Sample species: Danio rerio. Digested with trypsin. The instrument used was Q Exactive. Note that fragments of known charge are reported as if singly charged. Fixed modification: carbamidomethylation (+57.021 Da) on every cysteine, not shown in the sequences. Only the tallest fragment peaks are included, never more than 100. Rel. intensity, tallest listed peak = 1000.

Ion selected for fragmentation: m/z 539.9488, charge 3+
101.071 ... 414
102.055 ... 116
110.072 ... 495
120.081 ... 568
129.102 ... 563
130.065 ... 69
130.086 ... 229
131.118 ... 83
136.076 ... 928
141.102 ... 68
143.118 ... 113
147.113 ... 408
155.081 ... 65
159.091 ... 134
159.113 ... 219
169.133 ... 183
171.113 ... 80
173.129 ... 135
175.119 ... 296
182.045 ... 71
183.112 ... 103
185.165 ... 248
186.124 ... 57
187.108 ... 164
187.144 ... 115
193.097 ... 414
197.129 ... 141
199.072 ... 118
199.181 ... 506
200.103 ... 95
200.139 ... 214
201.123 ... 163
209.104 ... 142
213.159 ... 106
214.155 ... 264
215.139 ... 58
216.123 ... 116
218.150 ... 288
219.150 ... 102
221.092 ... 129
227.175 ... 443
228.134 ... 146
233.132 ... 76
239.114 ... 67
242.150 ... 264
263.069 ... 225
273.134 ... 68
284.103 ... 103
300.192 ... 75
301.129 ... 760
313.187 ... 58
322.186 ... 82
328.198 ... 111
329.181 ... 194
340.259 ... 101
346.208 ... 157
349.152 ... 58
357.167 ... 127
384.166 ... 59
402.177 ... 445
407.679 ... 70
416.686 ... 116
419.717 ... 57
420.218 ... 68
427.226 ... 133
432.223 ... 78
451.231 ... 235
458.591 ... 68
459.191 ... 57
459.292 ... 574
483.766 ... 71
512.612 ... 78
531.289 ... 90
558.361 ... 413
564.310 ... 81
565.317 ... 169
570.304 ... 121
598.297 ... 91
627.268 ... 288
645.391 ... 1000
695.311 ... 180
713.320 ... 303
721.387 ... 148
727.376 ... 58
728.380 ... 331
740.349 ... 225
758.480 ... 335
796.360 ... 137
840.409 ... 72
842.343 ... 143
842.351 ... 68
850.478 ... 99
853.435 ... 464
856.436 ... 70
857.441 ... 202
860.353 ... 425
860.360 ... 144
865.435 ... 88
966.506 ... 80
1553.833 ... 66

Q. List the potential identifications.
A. YHTPVDM(ox)LSVLQAK
Estimated confidence: confident

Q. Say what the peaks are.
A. 101.071 imm(Q); 110.072 imm(H); 129.102 y1-H2O; 130.086 y1-NH3; 136.076 imm(Y); 147.113 y1; 200.139 y2-H2O; 201.123 y2-NH3; 218.150 y2; 273.134 a2; 300.192 internal-LSV; 301.129 b2; 313.187 internal-LQA; 328.198 y3-H2O; 329.181 y3-NH3; 346.208 y3; 357.167 b6²⁺; 384.166 b3-H2O; 402.177 b3; 459.191 internal-PVDM(ox); 459.292 y4; 558.361 y5; 570.304 a5; 598.297 b5; 645.391 y6; 695.311 b6-H2O; 713.320 b6; 758.480 y7; 796.360 b7-CH4SO; 842.351 b7-H2O; 860.360 b7